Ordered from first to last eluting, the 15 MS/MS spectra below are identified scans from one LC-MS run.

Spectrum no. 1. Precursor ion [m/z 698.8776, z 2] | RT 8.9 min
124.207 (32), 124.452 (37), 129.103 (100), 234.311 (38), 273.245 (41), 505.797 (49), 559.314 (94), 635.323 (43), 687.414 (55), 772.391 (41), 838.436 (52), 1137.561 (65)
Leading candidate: KDSEIHKPSDLK
Estimated confidence: 90%
Competing matches: none close
Calculated monoisotopic mass: 1395.7358 Da
From protein: NitT/TauT family transport system substrate-binding protein (SAMN02745219_02149, A0A1M6HXH6)
Location: 36-47
Order not shown by the fragments: K1-H6, P8-D10, L11-K12
Peaks accounted for: {"129.10": "y1-H2O", "559.31": "y5", "687.41": "y6", "838.44": "b7", "1137.56": "b10"}

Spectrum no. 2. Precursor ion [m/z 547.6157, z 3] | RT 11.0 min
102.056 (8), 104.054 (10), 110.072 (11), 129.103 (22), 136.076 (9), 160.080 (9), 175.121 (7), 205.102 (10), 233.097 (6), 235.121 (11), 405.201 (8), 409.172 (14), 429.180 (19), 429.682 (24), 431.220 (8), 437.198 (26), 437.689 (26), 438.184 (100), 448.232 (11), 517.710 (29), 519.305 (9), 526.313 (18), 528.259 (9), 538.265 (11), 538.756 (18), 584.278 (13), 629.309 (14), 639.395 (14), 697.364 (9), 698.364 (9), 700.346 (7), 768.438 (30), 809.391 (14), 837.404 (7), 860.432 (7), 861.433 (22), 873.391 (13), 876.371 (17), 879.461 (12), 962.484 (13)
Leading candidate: GRNVVLEPM[+15.9949]TSHER
Estimated confidence: 90%
Competing matches: none close
Calculated monoisotopic mass: 1639.8100 Da
Order not shown by the fragments: G1-V5, P8-M9, S11-E13
Peaks accounted for: {"102.06": "immonium E", "104.05": "immonium M", "110.07": "immonium H", "175.12": "y1", "405.20": "y7-CH4SO^2+", "437.20": "y7^2+", "526.31": "b5", "528.26": "y4", "629.31": "y5", "639.40": "b6", "768.44": "b7", "809.39": "y7-CH4SO", "873.39": "y7"}

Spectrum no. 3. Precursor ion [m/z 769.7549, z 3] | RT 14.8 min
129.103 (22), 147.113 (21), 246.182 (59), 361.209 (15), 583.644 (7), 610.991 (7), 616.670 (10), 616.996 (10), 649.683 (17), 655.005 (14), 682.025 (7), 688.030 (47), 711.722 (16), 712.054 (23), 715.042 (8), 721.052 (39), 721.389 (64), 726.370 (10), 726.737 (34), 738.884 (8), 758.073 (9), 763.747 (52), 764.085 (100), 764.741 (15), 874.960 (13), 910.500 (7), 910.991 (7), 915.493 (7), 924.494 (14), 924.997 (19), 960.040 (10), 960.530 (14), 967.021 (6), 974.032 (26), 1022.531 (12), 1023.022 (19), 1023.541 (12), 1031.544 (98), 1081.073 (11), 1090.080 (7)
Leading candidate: EVRDTSLRVPHGESGKVVDVK
Estimated confidence: 90%
Competing matches: none close
Calculated monoisotopic mass: 2306.2343 Da
From protein: DNA-directed RNA polymerase subunit beta (rpoB, A0A1M6LZP6)
Location: 799-819
Order not shown by the fragments: V2-G12, S14-K16
Peaks accounted for: {"129.10": "y1-H2O", "147.11": "y1", "246.18": "y2", "361.21": "y3", "726.74": "y20^3+", "738.88": "b13^2+", "763.75": "parent-H2O^3+", "764.09": "parent-NH3^3+", "874.96": "b16^2+", "915.49": "b17-H2O^2+", "924.49": "b17^2+", "925.00": "b17^2+ isotope", "960.53": "y9", "974.03": "b18^2+", "1022.53": "b19-H2O^2+", "1023.02": "b19-NH3^2+", "1031.54": "b19^2+", "1081.07": "b20^2+"}

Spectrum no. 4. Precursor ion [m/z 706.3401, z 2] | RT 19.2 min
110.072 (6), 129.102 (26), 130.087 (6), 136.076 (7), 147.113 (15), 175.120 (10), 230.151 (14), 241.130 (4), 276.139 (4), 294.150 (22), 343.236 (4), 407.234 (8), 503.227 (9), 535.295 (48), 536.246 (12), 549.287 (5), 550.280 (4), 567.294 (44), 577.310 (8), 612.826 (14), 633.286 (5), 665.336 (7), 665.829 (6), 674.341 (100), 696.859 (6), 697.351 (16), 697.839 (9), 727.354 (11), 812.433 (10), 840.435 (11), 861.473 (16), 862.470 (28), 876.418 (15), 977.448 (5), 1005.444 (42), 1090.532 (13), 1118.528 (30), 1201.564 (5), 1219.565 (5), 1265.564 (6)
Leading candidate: YDTRPGWEIM[+15.9949]K
Estimated confidence: 99%
Competing matches: none close
Calculated monoisotopic mass: 1410.6602 Da
Order not shown by the fragments: Y1-D2, T3-R4, P5-E8
Peaks accounted for: {"129.10": "y1-H2O", "130.09": "y1-NH3", "136.08": "immonium Y", "147.11": "y1", "230.15": "y2-CH4SO", "276.14": "y2-H2O", "294.15": "y2", "343.24": "y3-CH4SO", "407.23": "y3", "503.23": "b8^2+", "535.30": "y9-CH4SO^2+", "536.25": "b4", "567.29": "y9^2+", "633.29": "b10^2+", "674.34": "parent-CH4SO^2+", "812.43": "y7-CH4SO", "977.45": "a8", "1005.44": "b8", "1090.53": "a9", "1118.53": "b9", "1201.56": "b10-CH4SO", "1265.56": "b10"}

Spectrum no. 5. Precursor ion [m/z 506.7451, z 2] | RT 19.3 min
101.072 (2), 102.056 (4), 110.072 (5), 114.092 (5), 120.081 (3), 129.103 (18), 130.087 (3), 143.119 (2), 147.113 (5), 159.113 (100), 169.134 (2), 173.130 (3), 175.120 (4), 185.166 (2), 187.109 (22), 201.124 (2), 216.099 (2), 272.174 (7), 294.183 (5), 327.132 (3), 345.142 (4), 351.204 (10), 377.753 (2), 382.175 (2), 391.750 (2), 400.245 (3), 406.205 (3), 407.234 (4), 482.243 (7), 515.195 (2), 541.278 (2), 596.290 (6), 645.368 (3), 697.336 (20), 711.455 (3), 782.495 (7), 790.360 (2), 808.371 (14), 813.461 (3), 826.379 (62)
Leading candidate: SVETNMGFK
Estimated confidence: 99%
Competing matches: none close
Calculated monoisotopic mass: 1011.4695 Da
From protein: Transcriptional attenuator, LytR family (SAMN02745219_02173, A0A1M6I0U6)
Location: 215-223
Order not shown by the fragments: S1-V2
Peaks accounted for: {"102.06": "immonium E", "120.08": "immonium F", "129.10": "y1-H2O", "130.09": "y1-NH3", "147.11": "y1", "159.11": "a2", "187.11": "b2", "216.10": "internal-TN", "294.18": "y2", "327.13": "internal-ETN-H2O", "345.14": "internal-ETN", "351.20": "y3", "482.24": "y4", "596.29": "y5", "697.34": "y6", "808.37": "y7-H2O", "826.38": "y7"}

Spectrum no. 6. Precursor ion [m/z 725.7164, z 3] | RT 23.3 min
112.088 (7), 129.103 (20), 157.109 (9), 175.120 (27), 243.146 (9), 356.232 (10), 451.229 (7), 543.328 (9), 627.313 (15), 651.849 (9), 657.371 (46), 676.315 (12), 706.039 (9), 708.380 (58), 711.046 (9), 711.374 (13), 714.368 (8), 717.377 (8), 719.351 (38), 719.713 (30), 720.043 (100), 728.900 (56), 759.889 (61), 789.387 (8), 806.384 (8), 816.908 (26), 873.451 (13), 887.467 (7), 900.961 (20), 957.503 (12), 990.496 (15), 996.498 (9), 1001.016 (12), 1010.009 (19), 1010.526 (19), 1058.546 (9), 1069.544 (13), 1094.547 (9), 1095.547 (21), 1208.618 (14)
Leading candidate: RGYNIDSLAVGRTDNPAISR
Estimated confidence: 99%
Competing matches: none close
Calculated monoisotopic mass: 2174.1192 Da
From protein: Acetolactate synthase small subunit (SAMN02745219_01103, A0A1M6E5A2)
Location: 26-45
Order not shown by the fragments: G2-D6, L8-A9, V10-R12, T13-D14, P16-A17
Peaks accounted for: {"112.09": "immonium R-NH3", "157.11": "y1-H2O", "175.12": "y1", "451.23": "b8-H2O^2+", "543.33": "y5", "651.85": "b12^2+", "657.37": "y6", "719.35": "b6", "719.71": "parent-H2O^3+", "720.04": "parent-NH3^3+", "728.90": "y14^2+", "759.89": "b14^2+", "806.38": "b7", "816.91": "b15^2+", "873.45": "y8", "900.96": "b17^2+", "957.50": "b18^2+", "990.50": "b9", "1001.02": "b19^2+", "1010.01": "y19^2+", "1069.54": "y10-NH3"}

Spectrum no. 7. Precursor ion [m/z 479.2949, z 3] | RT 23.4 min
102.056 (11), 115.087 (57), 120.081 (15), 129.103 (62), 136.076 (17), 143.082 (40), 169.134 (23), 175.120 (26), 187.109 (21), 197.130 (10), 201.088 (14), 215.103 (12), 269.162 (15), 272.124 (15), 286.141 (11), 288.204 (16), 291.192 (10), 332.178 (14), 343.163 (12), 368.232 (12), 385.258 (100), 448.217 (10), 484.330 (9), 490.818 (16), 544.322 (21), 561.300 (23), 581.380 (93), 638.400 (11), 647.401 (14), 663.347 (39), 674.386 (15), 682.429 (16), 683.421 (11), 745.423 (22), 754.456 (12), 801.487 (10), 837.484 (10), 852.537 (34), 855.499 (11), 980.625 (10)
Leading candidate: AAEAIKGLTPVPIR
Estimated confidence: 99%
Competing matches: none close
Calculated monoisotopic mass: 1434.8558 Da
Order not shown by the fragments: G7-L8
Peaks accounted for: {"102.06": "immonium E", "115.09": "a2", "143.08": "b2", "169.13": "internal-PV-CO", "175.12": "y1", "197.13": "internal-PV", "201.09": "internal-AE", "272.12": "b3", "288.20": "y2", "291.19": "y5^2+", "343.16": "b4", "368.23": "y3-NH3", "385.26": "y3", "484.33": "y4", "490.82": "y9^2+", "581.38": "y5", "638.40": "y12-H2O^2+", "647.40": "y12^2+", "682.43": "y6", "754.46": "b8", "837.48": "b9-H2O", "852.54": "y8", "855.50": "b9", "980.63": "y9"}

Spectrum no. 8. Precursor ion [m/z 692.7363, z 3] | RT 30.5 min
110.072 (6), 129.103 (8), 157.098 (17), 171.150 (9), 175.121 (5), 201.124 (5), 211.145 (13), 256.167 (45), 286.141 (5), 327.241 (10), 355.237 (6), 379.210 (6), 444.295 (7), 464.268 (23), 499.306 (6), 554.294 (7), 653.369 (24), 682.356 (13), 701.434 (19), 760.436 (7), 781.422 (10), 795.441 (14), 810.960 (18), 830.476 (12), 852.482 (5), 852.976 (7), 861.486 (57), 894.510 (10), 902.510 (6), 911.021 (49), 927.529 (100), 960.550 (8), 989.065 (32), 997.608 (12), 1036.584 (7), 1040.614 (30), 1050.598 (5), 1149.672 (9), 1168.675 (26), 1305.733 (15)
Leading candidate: VGVVTTTLHQLPEGTVLGVR
Estimated confidence: 99%
Competing matches: none close
Calculated monoisotopic mass: 2075.1739 Da
From protein: NAD(P)H-flavin reductase (SAMN02745219_00969, A0A1M6DM10)
Location: 79-98
Order not shown by the fragments: T7-L8, G14-V16, L17-V19
Peaks accounted for: {"110.07": "immonium H", "129.10": "a2", "157.10": "b2", "175.12": "y1", "201.12": "internal-VT", "211.15": "internal-LP", "256.17": "b3", "327.24": "a4", "355.24": "b4", "379.21": "internal-LHQ", "444.30": "y4", "464.27": "y9^2+", "653.37": "y12^2+", "701.43": "y7", "760.44": "y14^2+", "810.96": "y15^2+", "830.48": "y8", "852.48": "y16-H2O^2+", "852.98": "y16-NH3^2+", "861.49": "y16^2+", "902.51": "y17-NH3^2+", "911.02": "y17^2+", "927.53": "y9", "960.55": "y18^2+", "989.07": "y19^2+", "1036.58": "b10", "1040.61": "y10", "1149.67": "b11", "1168.68": "y11", "1305.73": "y12"}

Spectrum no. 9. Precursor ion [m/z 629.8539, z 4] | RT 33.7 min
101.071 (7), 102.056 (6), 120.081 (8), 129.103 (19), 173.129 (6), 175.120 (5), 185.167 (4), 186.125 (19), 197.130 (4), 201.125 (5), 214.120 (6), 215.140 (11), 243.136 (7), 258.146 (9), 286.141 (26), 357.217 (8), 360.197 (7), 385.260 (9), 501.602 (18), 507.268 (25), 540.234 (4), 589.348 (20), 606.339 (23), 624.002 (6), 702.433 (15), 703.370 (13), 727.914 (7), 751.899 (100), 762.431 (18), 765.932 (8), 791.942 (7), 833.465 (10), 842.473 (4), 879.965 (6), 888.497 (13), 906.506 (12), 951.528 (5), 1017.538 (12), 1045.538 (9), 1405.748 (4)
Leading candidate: KIIIVDTTLRDGEQTAGVVFANR
Estimated confidence: 90%
Competing matches: none close
Calculated monoisotopic mass: 2515.3758 Da
From protein: Homocitrate synthase (nifV, A0A6N7IQ17)
Location: 12-34
Order not shown by the fragments: K1-E13, A21-N22
Peaks accounted for: {"101.07": "immonium Q", "102.06": "immonium E", "120.08": "immonium F", "175.12": "y1", "360.20": "y3", "507.27": "y4", "606.34": "y5", "727.91": "b13^2+", "762.43": "y7", "791.94": "b14^2+", "833.47": "y8", "842.47": "b15^2+", "906.51": "b17^2+", "1045.54": "y10-NH3"}

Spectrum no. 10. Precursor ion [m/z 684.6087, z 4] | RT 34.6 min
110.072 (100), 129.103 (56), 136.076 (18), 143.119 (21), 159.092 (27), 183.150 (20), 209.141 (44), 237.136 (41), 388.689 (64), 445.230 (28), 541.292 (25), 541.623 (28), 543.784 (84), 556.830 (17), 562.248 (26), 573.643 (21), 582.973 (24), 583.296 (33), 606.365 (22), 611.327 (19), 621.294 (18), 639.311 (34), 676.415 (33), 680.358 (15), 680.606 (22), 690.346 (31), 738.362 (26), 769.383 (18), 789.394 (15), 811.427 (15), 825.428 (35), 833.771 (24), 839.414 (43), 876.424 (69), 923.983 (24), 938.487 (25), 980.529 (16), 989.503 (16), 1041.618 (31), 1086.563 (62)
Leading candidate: HVDSTVHLFEKWGLPIWKDENGK
Estimated confidence: 90%
Competing matches: none close
Calculated monoisotopic mass: 2734.3867 Da
Order not shown by the fragments: H1-V2, D3-V6, F9-L14, D19-K23
Peaks accounted for: {"110.07": "immonium H", "129.10": "y1-H2O", "159.09": "immonium W", "209.14": "a2", "237.14": "b2", "388.69": "b7^2+", "445.23": "b8^2+", "543.78": "y9^2+", "562.25": "y5", "582.97": "b15^3+", "621.29": "b6-H2O", "639.31": "b6", "690.35": "y6", "825.43": "b14^2+", "833.77": "y21^3+", "876.42": "y7", "923.98": "y15^2+", "980.53": "y16^2+", "989.50": "y8", "1086.56": "y9"}

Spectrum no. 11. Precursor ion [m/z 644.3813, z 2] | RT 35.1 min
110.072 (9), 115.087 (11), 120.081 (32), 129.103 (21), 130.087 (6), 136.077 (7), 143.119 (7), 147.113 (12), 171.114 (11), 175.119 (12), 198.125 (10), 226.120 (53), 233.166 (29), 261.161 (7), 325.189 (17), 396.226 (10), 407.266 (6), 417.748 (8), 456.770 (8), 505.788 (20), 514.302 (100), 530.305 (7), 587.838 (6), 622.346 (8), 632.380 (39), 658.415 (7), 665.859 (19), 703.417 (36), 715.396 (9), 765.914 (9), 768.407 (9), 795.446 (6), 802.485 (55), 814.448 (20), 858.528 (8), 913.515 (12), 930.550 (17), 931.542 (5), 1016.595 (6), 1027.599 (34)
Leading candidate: VATGTSLIADIVK
Estimated confidence: 90%
Competing matches: none close
Calculated monoisotopic mass: 1286.7446 Da
Order not shown by the fragments: V1-A2, G4-T5, S6-L7, I8-V12
Peaks accounted for: {"129.10": "y1-H2O", "130.09": "y1-NH3", "143.12": "a2", "147.11": "y1", "171.11": "b2", "658.42": "y6", "858.53": "y8", "1016.60": "y10"}

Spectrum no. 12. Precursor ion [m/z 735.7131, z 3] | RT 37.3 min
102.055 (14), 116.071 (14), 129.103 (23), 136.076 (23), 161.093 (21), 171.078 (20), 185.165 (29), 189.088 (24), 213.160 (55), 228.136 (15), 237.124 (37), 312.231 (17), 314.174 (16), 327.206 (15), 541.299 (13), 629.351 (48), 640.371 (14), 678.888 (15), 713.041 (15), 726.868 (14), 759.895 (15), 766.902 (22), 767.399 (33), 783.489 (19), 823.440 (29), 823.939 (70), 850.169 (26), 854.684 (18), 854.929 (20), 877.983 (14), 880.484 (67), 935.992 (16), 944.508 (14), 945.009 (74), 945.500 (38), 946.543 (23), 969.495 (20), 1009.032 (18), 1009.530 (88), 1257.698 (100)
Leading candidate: STEEILTLYREFYRQEK
Estimated confidence: 90%
Competing matches: none close
Calculated monoisotopic mass: 2204.1113 Da
From protein: N-acetyl-gamma-glutamyl-phosphate reductase (argC, A0A1M6J209)
Location: 261-277
Order not shown by the fragments: S1-T2, E4-I5, T7-K17
Peaks accounted for: {"102.06": "immonium E", "129.10": "y1-H2O", "136.08": "immonium Y", "161.09": "a2", "171.08": "b2-H2O", "189.09": "b2", "766.90": "y11^2+", "767.40": "y11^2+ isotope", "823.44": "y12^2+", "935.99": "y14-NH3^2+", "944.51": "y14^2+", "1009.03": "y15^2+"}

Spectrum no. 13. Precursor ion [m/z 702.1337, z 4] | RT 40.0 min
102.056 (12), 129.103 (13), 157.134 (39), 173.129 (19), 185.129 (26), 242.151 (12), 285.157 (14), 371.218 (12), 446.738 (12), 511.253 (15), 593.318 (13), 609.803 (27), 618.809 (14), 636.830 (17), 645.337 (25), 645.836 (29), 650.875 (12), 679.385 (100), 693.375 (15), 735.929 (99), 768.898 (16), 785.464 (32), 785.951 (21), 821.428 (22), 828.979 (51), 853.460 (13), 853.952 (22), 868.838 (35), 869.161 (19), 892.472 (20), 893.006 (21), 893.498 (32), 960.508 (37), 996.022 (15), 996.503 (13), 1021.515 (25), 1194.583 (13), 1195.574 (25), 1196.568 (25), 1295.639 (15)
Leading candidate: RPPQNIDAEQSVLGALFLDREAIPR
Estimated confidence: 90%
Competing matches: none close
Calculated monoisotopic mass: 2804.4933 Da
From protein: Replicative DNA helicase (SAMN02745219_00818, A0A1M6D4N8)
Location: 5-29
Order not shown by the fragments: R1-N5, I6-D7, A15-D19, R20-R25
Peaks accounted for: {"102.06": "immonium E", "157.13": "internal-AL-CO", "185.13": "internal-AL", "242.15": "internal-LGA", "371.22": "y6^2+", "446.74": "b8^2+", "511.25": "b9^2+", "593.32": "b5", "609.80": "b11-H2O^2+", "618.81": "b11^2+", "650.88": "y11^2+", "679.39": "y12^2+", "735.93": "y13^2+", "785.46": "y14^2+", "821.43": "b7", "828.98": "y15^2+", "892.47": "b8", "893.01": "y16^2+", "1021.52": "b9"}

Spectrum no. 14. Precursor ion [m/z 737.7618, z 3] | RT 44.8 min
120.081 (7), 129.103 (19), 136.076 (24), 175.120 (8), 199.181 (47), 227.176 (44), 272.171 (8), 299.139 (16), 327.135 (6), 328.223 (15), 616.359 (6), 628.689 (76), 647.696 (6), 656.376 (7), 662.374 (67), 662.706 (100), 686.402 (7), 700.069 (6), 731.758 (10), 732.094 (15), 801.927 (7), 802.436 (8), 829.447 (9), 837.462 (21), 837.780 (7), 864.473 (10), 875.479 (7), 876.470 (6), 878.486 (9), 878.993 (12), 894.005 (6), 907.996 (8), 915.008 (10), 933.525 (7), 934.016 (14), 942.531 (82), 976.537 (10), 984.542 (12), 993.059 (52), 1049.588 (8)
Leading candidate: LITPIAIEEGLRFAIREGGR
Estimated confidence: 90%
Competing matches: none close
Calculated monoisotopic mass: 2210.2535 Da
Order not shown by the fragments: A6-E9, G10-G19
Peaks accounted for: {"120.08": "immonium F", "175.12": "y1", "199.18": "a2", "227.18": "b2", "328.22": "b3", "616.36": "y11^2+", "628.69": "y17^3+", "662.37": "y18^3+", "662.71": "y18^3+ isotope", "700.07": "y19^3+", "731.76": "parent-H2O^3+", "732.09": "parent-NH3^3+", "837.46": "y15^2+", "894.01": "y16^2+", "933.53": "y17-H2O^2+", "934.02": "y17-NH3^2+", "942.53": "y17^2+", "984.54": "y18-NH3^2+", "993.06": "y18^2+", "1049.59": "y19^2+"}

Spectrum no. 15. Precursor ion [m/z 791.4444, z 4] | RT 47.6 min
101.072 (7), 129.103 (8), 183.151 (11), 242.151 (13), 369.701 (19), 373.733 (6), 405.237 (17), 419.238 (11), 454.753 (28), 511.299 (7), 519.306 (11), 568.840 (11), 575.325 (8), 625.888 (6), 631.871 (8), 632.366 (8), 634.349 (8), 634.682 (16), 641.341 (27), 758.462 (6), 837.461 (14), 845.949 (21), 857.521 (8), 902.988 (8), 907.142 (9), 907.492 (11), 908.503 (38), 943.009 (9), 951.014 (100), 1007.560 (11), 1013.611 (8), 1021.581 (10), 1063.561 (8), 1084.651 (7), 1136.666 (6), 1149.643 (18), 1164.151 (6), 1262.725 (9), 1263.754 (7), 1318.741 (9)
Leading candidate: ERLGANPVAIQLPIGAEDSFAGVVDLIRNK
Estimated confidence: 90%
Competing matches: none close
Calculated monoisotopic mass: 3161.7197 Da
From protein: Elongation factor G (fusA, A0A1M6LYS9)
Location: 153-182
Order not shown by the fragments: E1-N6, P13-I14, G15-D18, S19-F20, G22-V23, D25-K30
Peaks accounted for: {"101.07": "immonium Q", "129.10": "y1-H2O", "242.15": "internal-IQ", "369.70": "b7^2+", "419.24": "b8^2+", "454.75": "b9^2+", "511.30": "b10^2+", "575.33": "b11^2+", "631.87": "b12^2+", "634.35": "y18^3+", "634.68": "y18^3+ isotope", "641.34": "b6", "758.46": "y6", "837.46": "b8", "845.95": "y16^2+", "857.52": "y7", "908.50": "b9", "951.01": "y18^2+", "1007.56": "y19^2+", "1013.61": "y9", "1021.58": "b10", "1084.65": "y10", "1149.64": "b11", "1262.73": "b12", "1318.74": "y12"}

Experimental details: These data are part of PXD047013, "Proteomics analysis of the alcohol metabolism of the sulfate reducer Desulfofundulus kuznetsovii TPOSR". Biological source: Desulfofundulus sp. TPOSR. Sample conditions: strain: TPOSR (DSM 110707); genome: GCF_011393055.1; material: cells; treatment: lactate (20 mM) as electron donor; time: mid-exponential phase. The digesting enzyme was trypsin. Acquired on Orbitrap Exploris 480 with HCD.